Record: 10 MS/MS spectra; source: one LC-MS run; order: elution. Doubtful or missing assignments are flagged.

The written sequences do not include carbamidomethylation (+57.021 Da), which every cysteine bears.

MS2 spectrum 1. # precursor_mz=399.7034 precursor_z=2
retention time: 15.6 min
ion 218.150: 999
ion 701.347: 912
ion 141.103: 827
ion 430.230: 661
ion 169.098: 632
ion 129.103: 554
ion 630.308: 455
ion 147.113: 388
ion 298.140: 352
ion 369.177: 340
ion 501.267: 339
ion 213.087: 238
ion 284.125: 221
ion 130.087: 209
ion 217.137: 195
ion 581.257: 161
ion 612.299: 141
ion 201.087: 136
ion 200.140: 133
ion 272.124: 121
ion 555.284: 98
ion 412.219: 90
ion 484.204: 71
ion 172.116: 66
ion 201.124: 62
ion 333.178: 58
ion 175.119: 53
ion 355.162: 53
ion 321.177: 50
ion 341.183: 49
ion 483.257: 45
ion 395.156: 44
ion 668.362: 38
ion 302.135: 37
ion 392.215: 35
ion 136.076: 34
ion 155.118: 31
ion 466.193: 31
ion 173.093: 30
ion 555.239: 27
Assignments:
* 129.103 = y1-H2O
* 130.087 = y1-NH3
* 141.103 = a2
* 147.113 = y1
* 169.098 = b2
* 173.093 = internal AE-CO
* 200.140 = y2-H2O
* 201.087 = internal AE
* 201.124 = y2-NH3
* 213.087 = internal PD
* 218.150 = y2
* 272.124 = internal AEA
* 284.125 = internal APD
* 298.140 = b3
* 333.178 = y3
* 341.183 = a4
* 355.162 = internal APDA
* 369.177 = b4
* 412.219 = y4-H2O
* 430.230 = y4
* 483.257 = y5-H2O
* 501.267 = y5
* 581.257 = b6
* 612.299 = y6-H2O
* 630.308 = y6
* 701.347 = y7
Best candidate: PAEAPDAK
Estimated confidence: confident, 99%

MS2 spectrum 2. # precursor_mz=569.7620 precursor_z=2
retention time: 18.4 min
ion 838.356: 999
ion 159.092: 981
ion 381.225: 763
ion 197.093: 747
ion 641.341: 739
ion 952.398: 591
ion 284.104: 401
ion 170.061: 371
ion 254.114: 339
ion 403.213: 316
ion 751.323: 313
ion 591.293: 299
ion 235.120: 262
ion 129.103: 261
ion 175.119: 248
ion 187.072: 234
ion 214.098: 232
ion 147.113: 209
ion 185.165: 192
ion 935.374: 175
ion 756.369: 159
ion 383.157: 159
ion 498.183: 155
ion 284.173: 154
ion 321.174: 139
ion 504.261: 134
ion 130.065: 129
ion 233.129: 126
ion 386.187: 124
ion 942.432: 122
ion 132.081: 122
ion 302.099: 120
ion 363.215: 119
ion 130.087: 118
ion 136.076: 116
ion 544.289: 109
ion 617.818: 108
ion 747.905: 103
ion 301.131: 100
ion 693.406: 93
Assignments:
* 129.103 = y1-H2O
* 130.087 = y1-NH3
* 136.076 = imm. Y
* 147.113 = y1
* 197.093 = b2
* 254.114 = b3
* 284.173 = y2
* 302.099 = internal GED
* 321.174 = y5(2+)
* 363.215 = y3-H2O
* 381.225 = y3
* 383.157 = b4
* 498.183 = b5
* 544.289 = y4
* 641.341 = y5
* 756.369 = y6
* 942.432 = y8
Best candidate: VN(-nh3)GEDPYPHK
Estimated confidence: likely, 75%
Runners-up: anything else (unlikely, 25%)

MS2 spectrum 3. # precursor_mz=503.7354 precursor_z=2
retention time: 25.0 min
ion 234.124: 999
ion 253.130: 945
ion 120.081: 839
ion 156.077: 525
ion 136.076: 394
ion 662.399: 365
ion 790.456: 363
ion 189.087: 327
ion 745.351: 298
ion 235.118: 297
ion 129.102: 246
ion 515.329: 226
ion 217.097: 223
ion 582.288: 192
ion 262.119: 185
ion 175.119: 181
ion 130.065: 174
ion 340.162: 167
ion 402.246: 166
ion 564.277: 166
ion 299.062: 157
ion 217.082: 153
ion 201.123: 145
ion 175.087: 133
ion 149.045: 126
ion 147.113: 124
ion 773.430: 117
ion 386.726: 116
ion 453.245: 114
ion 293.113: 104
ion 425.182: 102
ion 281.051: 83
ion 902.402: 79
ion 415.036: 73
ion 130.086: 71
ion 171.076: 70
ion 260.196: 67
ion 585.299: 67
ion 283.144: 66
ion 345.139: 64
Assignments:
* 120.081 = imm. F
* 136.076 = imm. Y
* 156.077 = y1
* 201.123 = internal LS
* 234.124 = a2
* 235.118 = y2-H2O
* 253.130 = y2
* 262.119 = b2
* 293.113 = internal YE
* 340.162 = y3
* 425.182 = b3
* 453.245 = y4
* 564.277 = y5-H2O
* 582.288 = y5
* 745.351 = y6
Best candidate: NFYELSPH
Estimated confidence: confident, 99%

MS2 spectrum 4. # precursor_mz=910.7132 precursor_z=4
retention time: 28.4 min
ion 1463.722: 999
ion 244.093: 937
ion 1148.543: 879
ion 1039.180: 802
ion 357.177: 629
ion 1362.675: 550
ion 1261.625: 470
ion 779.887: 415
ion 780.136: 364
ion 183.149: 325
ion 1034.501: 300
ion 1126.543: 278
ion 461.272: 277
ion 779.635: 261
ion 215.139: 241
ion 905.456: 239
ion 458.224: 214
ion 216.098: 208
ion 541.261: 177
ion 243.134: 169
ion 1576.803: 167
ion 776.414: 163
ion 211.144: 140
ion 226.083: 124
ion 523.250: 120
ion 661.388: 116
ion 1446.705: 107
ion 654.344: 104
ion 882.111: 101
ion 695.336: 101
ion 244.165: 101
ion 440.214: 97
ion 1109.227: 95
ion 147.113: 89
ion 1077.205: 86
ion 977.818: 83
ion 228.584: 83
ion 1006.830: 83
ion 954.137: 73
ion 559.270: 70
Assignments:
* 147.113 = y1
* 215.139 = a2
* 243.134 = b2
* 244.165 = y2
* 882.111 = y26(3+)
* 954.137 = y28(3+)
* 977.818 = y29(3+)
* 1006.830 = y30(3+)
* 1039.180 = y31(3+)
* 1109.227 = y33(3+)
Best candidate: ELAPLPSAESPAGRPDGGLGGEAALQNCPRPEISPK as its M+1 isotope
Estimated confidence: likely, 75%
Runners-up: anything else (unlikely, 25%)

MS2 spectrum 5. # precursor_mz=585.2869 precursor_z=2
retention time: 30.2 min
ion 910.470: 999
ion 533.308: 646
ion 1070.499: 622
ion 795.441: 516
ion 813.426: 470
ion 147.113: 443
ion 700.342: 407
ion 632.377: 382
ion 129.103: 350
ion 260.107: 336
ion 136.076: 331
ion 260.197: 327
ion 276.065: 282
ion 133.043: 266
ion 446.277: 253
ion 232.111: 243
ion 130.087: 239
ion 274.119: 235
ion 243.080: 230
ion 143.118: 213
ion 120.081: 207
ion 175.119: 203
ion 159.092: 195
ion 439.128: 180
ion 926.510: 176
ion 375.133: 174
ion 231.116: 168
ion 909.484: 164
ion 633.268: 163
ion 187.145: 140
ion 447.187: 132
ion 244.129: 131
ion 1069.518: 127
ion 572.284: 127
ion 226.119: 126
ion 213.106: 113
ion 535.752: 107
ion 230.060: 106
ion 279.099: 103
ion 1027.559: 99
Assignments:
* 129.103 = y1-H2O
* 130.087 = y1-NH3
* 133.043 = imm. C(cam)
* 136.076 = imm. Y
* 147.113 = y1
* 159.092 = imm. W
* 232.111 = a2
* 260.107 = b2
* 260.197 = y2
* 274.119 = internal SW
* 276.065 = internal CN(deam)
* 279.099 = internal N(deam)Y
* 375.133 = b3
* 439.128 = internal CN(deam)Y
* 446.277 = y3
* 533.308 = y4
* 535.752 = y8(2+)
* 632.377 = y5
* 795.441 = y6
* 910.470 = y7
* 1070.499 = y8
Best candidate: VCN(deam)YVSWIK
Estimated confidence: confident, 99%

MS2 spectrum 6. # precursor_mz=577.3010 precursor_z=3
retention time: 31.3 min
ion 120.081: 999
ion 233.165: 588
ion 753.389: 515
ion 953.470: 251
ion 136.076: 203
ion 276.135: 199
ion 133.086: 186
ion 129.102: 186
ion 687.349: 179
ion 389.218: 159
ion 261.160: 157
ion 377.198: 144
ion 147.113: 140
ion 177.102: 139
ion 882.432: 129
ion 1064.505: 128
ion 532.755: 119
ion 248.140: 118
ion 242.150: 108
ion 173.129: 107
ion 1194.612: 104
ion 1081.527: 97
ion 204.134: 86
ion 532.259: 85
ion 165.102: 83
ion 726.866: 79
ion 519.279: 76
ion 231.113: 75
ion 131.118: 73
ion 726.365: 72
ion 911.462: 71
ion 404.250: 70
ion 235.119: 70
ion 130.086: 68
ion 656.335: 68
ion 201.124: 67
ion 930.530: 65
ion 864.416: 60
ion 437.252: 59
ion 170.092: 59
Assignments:
* 120.081 = imm. F
* 129.102 = y1-H2O
* 130.086 = y1-NH3
* 147.113 = y1
* 173.129 = internal SL-CO
* 201.124 = internal SL
* 204.134 = y2
* 233.165 = a2
* 235.119 = internal PH
* 242.150 = internal LQ
* 248.140 = internal FQ-CO
* 261.160 = b2
* 276.135 = internal FQ
* 377.198 = y7(2+)
* 389.218 = b3
* 404.250 = y4
* 519.279 = y5
* 532.259 = y10-H2O(2+)
* 532.755 = y10-NH3(2+)
* 656.335 = y6
* 726.365 = y13-H2O(2+)
* 726.866 = y13-NH3(2+)
* 753.389 = y7
* 864.416 = y8-H2O
* 882.432 = y8
* 953.470 = y9
* 1064.505 = y10-NH3
* 1081.527 = y10
* 1194.612 = y11
Best candidate: LFQFLQAEPHN(deam)SLGK
Estimated confidence: confident, 99%

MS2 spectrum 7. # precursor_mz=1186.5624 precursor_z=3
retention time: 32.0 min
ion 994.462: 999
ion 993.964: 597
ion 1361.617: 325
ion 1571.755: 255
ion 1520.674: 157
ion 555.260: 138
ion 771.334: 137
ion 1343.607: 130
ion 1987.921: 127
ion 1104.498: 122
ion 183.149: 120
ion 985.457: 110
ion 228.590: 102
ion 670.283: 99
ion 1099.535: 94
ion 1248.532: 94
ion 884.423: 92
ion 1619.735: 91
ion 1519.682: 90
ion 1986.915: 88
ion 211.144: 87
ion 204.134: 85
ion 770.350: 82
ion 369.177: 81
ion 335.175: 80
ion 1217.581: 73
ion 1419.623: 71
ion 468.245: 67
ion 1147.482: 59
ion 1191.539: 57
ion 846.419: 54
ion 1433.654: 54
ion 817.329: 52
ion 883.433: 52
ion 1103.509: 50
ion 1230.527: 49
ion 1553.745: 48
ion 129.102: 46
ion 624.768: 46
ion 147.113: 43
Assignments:
* 129.102 = y1-H2O
* 147.113 = y1
* 183.149 = internal IP-CO
* 204.134 = y2
* 211.144 = internal IP
* 335.175 = y3
* 555.260 = y5
* 624.768 = b12(2+)
* 670.283 = y6
* 771.334 = y7
* 817.329 = b8
* 884.423 = y8
* 985.457 = y19-NH3(2+)
* 993.964 = y19(2+)
* 994.462 = y19(2+) M+1
* 1104.498 = y10
* 1147.482 = b11
* 1191.539 = y11
* 1230.527 = b12-H2O
* 1248.532 = b12
* 1343.607 = b13-H2O
* 1361.617 = b13
* 1419.623 = y13
* 1520.674 = y14
* 1553.745 = b15-H2O
* 1571.755 = b15
* 1619.735 = y15
* 1986.915 = y19
* 1987.921 = y19 M+1
Best candidate: SGENQSVDKSDTIPIPNGVVTNNSGYITN(deam)GYMGK
Estimated confidence: confident, 98%

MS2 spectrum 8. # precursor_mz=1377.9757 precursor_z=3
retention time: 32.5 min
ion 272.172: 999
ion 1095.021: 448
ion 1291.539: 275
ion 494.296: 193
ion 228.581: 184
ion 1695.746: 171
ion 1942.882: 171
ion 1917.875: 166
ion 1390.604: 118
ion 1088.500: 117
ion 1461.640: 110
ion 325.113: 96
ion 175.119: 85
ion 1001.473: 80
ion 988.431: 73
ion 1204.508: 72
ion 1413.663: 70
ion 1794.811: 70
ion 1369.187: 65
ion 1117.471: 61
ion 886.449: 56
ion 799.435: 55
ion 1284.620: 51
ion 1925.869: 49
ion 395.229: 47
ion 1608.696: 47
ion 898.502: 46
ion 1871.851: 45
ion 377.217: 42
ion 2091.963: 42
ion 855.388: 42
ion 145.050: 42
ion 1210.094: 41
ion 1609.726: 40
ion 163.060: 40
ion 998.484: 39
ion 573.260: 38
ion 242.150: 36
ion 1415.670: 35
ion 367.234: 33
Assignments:
* 175.119 = y1
* 242.150 = b2
* 272.172 = y2
* 395.229 = internal PPSL
* 494.296 = internal PPSLV
* 573.260 = y5
* 886.449 = b8
* 988.431 = y9
* 1001.473 = b9
* 1088.500 = b10
* 1095.021 = y21(2+)
* 1117.471 = y10
* 1204.508 = y11
* 1284.620 = b12
* 1291.539 = y12
* 1390.604 = y13
* 1413.663 = b13
* 1461.640 = y14
* 1608.696 = y15
* 1695.746 = y16
* 1794.811 = y17
* 1871.851 = b18
* 1925.869 = b19-NH3
* 1942.882 = b19
* 2091.963 = y20
Best candidate: LQAGKECVDSPVEGGQSEAPPSLVSFAVSSEGTEQGEDPR as its M+1 isotope
Estimated confidence: confident, 99%

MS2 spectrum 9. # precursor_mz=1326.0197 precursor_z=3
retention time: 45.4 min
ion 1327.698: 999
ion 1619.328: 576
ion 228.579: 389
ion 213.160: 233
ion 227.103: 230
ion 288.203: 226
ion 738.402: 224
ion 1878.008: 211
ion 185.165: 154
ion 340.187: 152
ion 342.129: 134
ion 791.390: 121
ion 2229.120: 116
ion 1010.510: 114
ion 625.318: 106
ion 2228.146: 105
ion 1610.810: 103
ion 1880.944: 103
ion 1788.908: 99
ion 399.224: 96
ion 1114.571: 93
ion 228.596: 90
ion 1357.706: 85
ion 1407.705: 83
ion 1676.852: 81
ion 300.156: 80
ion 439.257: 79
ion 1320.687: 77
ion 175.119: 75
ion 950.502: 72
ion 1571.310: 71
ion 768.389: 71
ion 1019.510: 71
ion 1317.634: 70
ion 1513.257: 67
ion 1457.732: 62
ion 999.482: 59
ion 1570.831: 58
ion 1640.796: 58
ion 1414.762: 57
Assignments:
* 175.119 = y1
* 185.165 = a2
* 213.160 = b2
* 227.103 = internal PE
* 288.203 = y2
* 300.156 = internal LAD
* 340.187 = internal PEI
* 342.129 = internal DPE
* 399.224 = b4
* 439.257 = internal EIPV
* 625.318 = b6
* 738.402 = b7
* 791.390 = y7
* 1019.510 = y9
* 1114.571 = y20(2+)
* 1407.705 = y25(2+)
* 1610.810 = y29-NH3(2+)
* 1619.328 = y29(2+)
* 1788.908 = y32(2+)
* 1880.944 = y17
* 2228.146 = y20
Best candidate: VLADPEIPVQVTQDIEPHLGALFTQMLEVGTTEDLR as its M+1 isotope
Estimated confidence: probable, 90%

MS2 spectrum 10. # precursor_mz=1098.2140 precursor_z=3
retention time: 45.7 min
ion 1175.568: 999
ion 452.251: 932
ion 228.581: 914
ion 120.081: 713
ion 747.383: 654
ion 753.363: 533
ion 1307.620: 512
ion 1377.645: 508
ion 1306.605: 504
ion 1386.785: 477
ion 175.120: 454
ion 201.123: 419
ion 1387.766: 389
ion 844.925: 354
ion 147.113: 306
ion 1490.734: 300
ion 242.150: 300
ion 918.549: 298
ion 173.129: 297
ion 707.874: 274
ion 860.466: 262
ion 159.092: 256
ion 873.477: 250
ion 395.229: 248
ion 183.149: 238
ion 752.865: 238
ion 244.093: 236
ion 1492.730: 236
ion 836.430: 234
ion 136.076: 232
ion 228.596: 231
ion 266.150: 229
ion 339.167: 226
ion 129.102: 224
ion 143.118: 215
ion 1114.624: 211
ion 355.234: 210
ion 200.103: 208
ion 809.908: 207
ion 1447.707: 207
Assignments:
* 175.120 = y1
* 242.150 = internal GIA
* 355.234 = internal LGIA
* 747.383 = y7
* 752.865 = b16(2+)
* 753.363 = b16(2+) M+1
* 844.925 = b18(2+)
* 860.466 = y8
* 1175.568 = y11
* 1306.605 = y12
* 1377.645 = y13
* 1447.707 = b15
* 1490.734 = y14
Best candidate: EAPADMGAHQGVAVLGIALIAMGEEIGAEMALR as its M+1 isotope
Estimated confidence: likely, 70%
Runners-up: EAPADMGAHQ(deam)GVAVLGIALIAMGEEIGAEMALR (unlikely, 5%); anything else (unlikely, 25%)
The extra dalton could be deamidation or an isotope peak.

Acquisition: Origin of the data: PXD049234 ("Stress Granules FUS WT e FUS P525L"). Taxon: Homo sapiens. The study characterises the protein content of stress granules in a neural human cell model carrying wild-type FUS or the ALS-linked FUS P525L mutant. Stress granules induced by arsenite were immunoprecipitated through GFP-tagged G3BP1, with beads-only controls, in triplicate. Sample conditions: material: stress granule immunoprecipitate; genotype: FUS P525L; treatment: anti-GFP pull-down (GFP-G3BP1); stress: sodium arsenite 0.5 mM. Enzymatic digestion was performed using trypsin. Recorded with HCD fragmentation (instrument: Orbitrap Exploris 480).